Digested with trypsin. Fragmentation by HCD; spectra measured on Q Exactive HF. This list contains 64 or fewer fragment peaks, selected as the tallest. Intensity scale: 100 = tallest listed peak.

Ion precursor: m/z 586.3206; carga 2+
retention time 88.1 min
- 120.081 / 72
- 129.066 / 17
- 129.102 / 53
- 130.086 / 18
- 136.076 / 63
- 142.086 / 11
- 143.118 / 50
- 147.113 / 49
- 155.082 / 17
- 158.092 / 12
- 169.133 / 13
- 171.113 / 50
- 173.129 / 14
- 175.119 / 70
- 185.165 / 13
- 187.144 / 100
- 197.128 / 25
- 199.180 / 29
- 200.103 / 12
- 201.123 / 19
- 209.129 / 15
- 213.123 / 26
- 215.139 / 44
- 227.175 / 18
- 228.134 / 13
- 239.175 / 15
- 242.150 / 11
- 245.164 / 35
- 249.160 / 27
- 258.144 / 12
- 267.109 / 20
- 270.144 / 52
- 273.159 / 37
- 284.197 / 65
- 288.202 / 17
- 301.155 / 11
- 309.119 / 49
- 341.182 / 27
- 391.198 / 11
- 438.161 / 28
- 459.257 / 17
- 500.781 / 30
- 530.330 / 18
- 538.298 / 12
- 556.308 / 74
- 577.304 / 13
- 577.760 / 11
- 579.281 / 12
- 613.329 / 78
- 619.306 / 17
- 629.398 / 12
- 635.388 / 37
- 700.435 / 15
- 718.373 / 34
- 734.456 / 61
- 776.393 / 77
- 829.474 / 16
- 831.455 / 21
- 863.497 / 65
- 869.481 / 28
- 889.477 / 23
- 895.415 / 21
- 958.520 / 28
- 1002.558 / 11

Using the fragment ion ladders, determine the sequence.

Neutral precursor mass: 1170.627 Da, from m/z 586.3206 at charge 2+.

y-ion ladder, read starting at the C-terminus, from H2O plus a proton (19.018):
y1 147.113: +128.095 = K
y? 619.306: +472.193 = a stretch that the mass alone does not identify
y? 718.373: +99.067 = V
y? 831.455: +113.082 = L/I
Last y ion to MH+: 340.18 = a stretch that the mass alone does not identify

b series read N-terminus first; origin at a proton (1.007):
b1 142.086: +141.079 = V with the terminal +42.01
b2 213.123: +71.037 = A
b3 270.144: +57.021 = G
b4 341.182: +71.038 = A

These steps get as far as (+42.01)-VAGALV<472.193>K, leaving the gaps open. Read L as L or I.

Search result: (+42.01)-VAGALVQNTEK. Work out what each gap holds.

472.193: QNTE, 472.192 by calculation
Peptide mass: 1170.624 Da (calculated).

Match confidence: 0.85
Peak assignments:
129.10	y1-H2O+
130.09	y1-NH3+
142.09	b1+
147.11	y1+
213.12	b2+
242.15	a3+
258.14	y2-H2O+
270.14	b3+
341.18	b4+
619.31	y5+
718.37	y6+
831.46	y7+